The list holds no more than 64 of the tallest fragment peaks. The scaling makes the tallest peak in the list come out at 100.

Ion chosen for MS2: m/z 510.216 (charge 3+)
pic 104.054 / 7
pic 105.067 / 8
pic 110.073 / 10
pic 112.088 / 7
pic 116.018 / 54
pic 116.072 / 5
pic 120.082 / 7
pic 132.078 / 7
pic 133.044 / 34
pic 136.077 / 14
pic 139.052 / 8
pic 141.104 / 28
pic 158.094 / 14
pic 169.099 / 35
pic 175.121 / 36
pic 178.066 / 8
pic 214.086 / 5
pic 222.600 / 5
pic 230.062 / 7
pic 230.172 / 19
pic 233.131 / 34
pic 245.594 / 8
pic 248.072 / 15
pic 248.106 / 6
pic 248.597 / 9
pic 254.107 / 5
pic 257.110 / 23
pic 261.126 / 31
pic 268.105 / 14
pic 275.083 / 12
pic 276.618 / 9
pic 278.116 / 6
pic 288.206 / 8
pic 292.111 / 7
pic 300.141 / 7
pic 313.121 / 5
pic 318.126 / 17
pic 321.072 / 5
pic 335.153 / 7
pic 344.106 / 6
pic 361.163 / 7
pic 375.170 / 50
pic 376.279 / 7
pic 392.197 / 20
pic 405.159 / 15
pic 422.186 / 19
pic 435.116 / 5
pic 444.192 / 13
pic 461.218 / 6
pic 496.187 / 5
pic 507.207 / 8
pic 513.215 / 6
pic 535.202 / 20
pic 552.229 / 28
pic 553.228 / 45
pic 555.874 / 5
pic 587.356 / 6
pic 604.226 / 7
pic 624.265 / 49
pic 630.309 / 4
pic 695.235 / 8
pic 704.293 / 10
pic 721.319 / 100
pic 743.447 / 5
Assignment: PYNC(cam)C(cam)LPAMSC(cam)R - 99%
Observed mass: 1527.626 Da
Annotation: y6 (721.319), b3 (375.170), y5 (624.265), y4 (553.228), y1 (175.121), internal PA (169.099), imm. C(cam) (133.044), a2 (233.131), b2 (261.126), internal PA-CO (141.104), b4 (535.202), y3 (422.186), y2-NH3 (318.126), y3-NH3 (405.159), internal SC(cam) (248.072), y1-NH3 (158.094), imm. Y (136.077), internal NC(cam) (275.083), y6-NH3 (704.293), b5 (695.235), a4 (507.207), imm. M (104.054), imm. R-NH3 (112.088), y6^2 (361.163), y2 (335.153), internal PAM (300.141), internal SC(cam)-H2O (230.062), internal YN (278.116), internal NC(cam)C(cam) (435.116), internal C(cam)C(cam) (321.072)

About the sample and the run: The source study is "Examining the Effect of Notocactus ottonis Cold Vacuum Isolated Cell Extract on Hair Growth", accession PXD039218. Sample conditions: organism: Mus musculus; material: skin; treatment: vehicle (propylene glycol, ethanol, water); time: 1 week; fraction: 4. Digestion protease: trypsin. The mass spectrometer used was Q Exactive, with HCD as the fragmentation method.